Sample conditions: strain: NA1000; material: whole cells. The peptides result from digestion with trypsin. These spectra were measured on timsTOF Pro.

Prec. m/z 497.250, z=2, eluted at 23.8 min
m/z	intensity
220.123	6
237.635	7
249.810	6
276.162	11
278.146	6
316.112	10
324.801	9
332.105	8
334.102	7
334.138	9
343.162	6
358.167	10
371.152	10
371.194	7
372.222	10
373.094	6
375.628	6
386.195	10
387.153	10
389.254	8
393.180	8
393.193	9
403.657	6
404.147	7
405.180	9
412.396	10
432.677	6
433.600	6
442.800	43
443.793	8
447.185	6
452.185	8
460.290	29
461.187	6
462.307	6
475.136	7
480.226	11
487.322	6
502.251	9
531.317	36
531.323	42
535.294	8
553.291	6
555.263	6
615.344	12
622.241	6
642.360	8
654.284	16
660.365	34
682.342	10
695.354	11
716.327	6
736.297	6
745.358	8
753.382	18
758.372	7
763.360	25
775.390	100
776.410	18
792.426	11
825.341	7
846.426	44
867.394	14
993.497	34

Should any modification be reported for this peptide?
No, none.

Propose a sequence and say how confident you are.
{"FADEAAITR": "90%"}

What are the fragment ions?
{"276.162": "y(2)", "316.112": "internal ADE", "334.138": "b(3)", "372.222": "y(3)-NH3", "387.153": "internal ADEA", "389.254": "y(3)", "460.290": "y(4)", "531.323": "y(5)", "642.360": "y(6)-H2O", "660.365": "y(6)", "758.372": "y(7)-NH3", "775.390": "y(7)", "846.426": "y(8)", "993.497": "precursor"}

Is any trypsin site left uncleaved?
Missed sites: 0.

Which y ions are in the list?
y2, y3, y4, y5, y6, y7 and y8.